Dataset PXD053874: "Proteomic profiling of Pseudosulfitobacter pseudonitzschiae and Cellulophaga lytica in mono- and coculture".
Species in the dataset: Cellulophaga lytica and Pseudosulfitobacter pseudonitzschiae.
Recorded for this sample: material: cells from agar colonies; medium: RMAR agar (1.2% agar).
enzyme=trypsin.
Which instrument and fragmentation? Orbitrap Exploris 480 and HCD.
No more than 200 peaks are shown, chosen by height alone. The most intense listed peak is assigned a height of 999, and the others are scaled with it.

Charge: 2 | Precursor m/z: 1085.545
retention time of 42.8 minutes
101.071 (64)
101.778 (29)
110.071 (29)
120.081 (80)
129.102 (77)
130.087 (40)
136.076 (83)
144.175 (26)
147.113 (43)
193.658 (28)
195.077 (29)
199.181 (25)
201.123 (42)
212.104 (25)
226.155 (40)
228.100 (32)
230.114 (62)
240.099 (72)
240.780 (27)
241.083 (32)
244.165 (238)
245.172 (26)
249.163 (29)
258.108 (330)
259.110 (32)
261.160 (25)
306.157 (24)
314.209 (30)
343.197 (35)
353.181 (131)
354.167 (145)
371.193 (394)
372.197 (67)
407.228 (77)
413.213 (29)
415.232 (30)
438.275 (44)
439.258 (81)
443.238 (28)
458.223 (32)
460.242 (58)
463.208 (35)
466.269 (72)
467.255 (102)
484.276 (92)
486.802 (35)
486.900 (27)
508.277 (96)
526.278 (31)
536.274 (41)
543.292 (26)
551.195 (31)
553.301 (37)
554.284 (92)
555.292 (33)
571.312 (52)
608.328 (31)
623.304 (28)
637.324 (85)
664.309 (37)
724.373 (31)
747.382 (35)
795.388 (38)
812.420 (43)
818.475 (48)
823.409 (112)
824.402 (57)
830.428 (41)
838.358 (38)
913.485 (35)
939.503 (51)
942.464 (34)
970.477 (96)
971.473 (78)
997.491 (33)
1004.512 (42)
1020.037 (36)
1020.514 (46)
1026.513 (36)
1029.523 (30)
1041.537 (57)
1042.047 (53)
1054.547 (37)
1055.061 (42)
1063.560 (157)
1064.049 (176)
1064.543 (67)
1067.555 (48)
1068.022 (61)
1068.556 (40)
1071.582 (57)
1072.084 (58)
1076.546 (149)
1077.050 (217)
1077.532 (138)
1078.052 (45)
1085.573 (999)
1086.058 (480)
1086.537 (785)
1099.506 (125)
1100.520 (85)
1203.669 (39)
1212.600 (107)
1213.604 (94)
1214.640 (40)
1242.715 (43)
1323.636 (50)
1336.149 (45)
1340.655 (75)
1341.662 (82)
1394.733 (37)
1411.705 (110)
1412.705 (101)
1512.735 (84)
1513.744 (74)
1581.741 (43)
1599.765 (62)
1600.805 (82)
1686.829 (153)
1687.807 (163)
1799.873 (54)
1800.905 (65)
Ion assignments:
147.113,y1 +K
244.165,y2 +P
407.228,y3 +Y
508.277,y4 +T
637.324,y5 +E
823.409,y6 +W
970.477,y7 +F
1099.506,y8 +E
1212.600,y9 +L
1340.655,y10 +Q
1411.705,y11 +A
1512.735,y12 +T
1599.765,y13 +S
1686.829,y14 +S
1799.873,y15 +L
258.108,b2 +QE
371.193,b3 +L
484.276,b4 +L
571.312,b5 +S
830.428,b8 +STA
1071.582,b10 +QL
129.102,y1-H2O
130.087,y1-NH3
226.155,y2-H2O
1323.636,y10-NH3
1581.741,y13-H2O
240.099,b2-H2O
241.083,b2-NH3
353.181,b3-H2O
354.167,b3-NH3
466.269,b4-H2O
467.255,b4-NH3
553.301,b5-H2O
554.284,b5-NH3
812.420,b8-H2O
1054.547,b10-NH3
101.071,a1
230.114,a2
343.197,a3
1076.546,precursor-H2O++
201.123,LS internal
314.209,LLS internal
120.081,imm F
136.076,imm Y
259.110,b2 isotope
372.197,b3 isotope
555.292,b5-NH3 isotope
971.473,y7 isotope
1077.050,precursor-H2O++ isotope
1213.604,y9 isotope
1341.662,y10 isotope
1412.705,y11 isotope
1513.744,y12 isotope
Shortlist:
1. QELLSSTAQLEFWETYPK | 99%
Elemental formula: C100H148N22O32 | Monoisotopic mass: 2169.0630 Da | Matched intensity: 47% | Bond coverage: 16 of 17 | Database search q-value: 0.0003 | Specificity: one end was not made by the enzyme | Stretches of unproven order: Q1-E2